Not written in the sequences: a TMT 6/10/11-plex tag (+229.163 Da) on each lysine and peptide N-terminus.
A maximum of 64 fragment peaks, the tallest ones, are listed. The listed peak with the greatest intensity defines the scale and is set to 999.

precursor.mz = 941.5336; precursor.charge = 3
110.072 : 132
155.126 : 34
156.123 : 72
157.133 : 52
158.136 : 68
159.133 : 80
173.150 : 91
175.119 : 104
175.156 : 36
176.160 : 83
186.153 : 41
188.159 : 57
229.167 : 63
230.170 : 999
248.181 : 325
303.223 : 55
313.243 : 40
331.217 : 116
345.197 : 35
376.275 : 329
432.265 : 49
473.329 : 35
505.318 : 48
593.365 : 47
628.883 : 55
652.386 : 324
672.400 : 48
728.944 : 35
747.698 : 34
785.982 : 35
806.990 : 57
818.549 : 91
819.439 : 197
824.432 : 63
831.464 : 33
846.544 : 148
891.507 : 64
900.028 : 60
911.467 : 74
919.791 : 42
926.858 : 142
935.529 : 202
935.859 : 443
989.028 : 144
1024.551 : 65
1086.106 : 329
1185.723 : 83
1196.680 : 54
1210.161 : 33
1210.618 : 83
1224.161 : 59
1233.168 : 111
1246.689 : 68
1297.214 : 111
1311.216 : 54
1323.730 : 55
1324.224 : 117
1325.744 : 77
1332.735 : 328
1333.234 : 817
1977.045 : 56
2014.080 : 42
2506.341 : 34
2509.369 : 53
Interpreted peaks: 376.275 [y1] | 505.318 [y2] | 652.386 [y3] | 824.432 [y5] | 911.467 [y6] | 1024.551 [y7] | 1210.618 [y9] | 819.439 [y13^2+] | 1977.045 [y16] | 989.028 [y16^2+] | 1246.689 [y19^2+] | 831.464 [y19^3+] | 331.217 [b1] | 432.265 [b2] | 846.544 [b4] | 1185.723 [b7] | 593.365 [b7^2+] | 628.883 [b8^2+] | 672.400 [b9^2+] | 728.944 [b10^2+] | 806.990 [b11^2+] | 900.028 [b13^2+] | 1086.106 [b17^2+] | 1224.161 [b19^2+] | 891.507 [b13-17^2+] | 303.223 [a1] | 818.549 [a4] | 935.529 [parent-18^3+] | 935.859 [parent-17^3+] | 230.170 [intact tag]
Interpretation: TTGKPIEASIRGELSGDFEK, 99%
Mods: only the fixed ones
Molecular formula: C116[13C]12H211N28[15N]3O39
Calculated monoisotopic mass: 2821.5794 Da
Precursor mass error: -0.2 ppm
Intensity explained: 56%
Cleavages seen: 14 of 19
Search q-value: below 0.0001
Source protein: Annexin (ANXA6, F6W787)
Location: 221-240
Protein's organism: Equus caballus
Neutral mass: 2821.579 Da
Order not shown by the fragments: G3-K4, P5-E7, G12-E13, G16-D17

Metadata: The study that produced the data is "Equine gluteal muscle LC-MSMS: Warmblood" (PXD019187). The origin of the sample is Equus caballus. The study asks which molecular changes drive myofibrillar myopathy (MFM) in Warmblood horses. Gluteus medius biopsies from 5 MFM and 4 control Warmblood horses were profiled by TMT10 quantitative proteomics alongside a separate mRNA-seq dataset. Snap-frozen gluteal muscle in RIPA buffer; FASP trypsin digest; C18 desalting; TMT10 labelling, pooled; OFFGEL fractionation into 12 fractions; EASY-nLC 1200 C18 nano-LC; Q Exactive HF-X, top 20 HCD. Experimental condition: strain: Warmblood; material: gluteus medius muscle; mixed groups: myofibrillar myopathy and control horses in one TMT10 set; extract: RIPA buffer protein extract, tryptic peptides. Protein digestion was performed with trypsin.